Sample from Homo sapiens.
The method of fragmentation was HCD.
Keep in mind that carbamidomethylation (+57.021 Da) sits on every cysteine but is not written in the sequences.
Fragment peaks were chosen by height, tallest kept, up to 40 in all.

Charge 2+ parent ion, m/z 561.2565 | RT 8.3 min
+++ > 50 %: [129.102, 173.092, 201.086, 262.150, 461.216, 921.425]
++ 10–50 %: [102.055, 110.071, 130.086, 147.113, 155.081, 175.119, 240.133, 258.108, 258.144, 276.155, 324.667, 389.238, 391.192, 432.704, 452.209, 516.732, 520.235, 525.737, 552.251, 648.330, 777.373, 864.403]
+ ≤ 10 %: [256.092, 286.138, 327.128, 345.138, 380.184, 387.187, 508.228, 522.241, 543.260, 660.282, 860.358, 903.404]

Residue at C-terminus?
That is arginine (R).

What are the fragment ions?
461.216 [y8^2], 921.425 [y8], 173.092 [a2], 262.150 [y2], 201.086 [b2], 520.235 [y4], 648.330 [y5], 525.737 [y9^2], 516.732 [y9-H2O^2], 102.055 [immonium E], 777.373 [y6], 175.119 [y1], 391.192 [y3], 452.209 [y8-H2O^2], 258.144 [internal EK], 864.403 [y7], 240.133 [internal EK-H2O], 258.108 [b3], 552.251 [prec-H2O^2], 432.704 [y7^2], 324.667 [y5^2], 860.358 [b8], 380.184 [y6-H2O^2], 387.187 [internal EKE], 345.138 [b4], 327.128 [b4-H2O]

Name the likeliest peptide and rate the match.
AEGSEKEESR
Estimated confidence: 99%
Next best: nothing close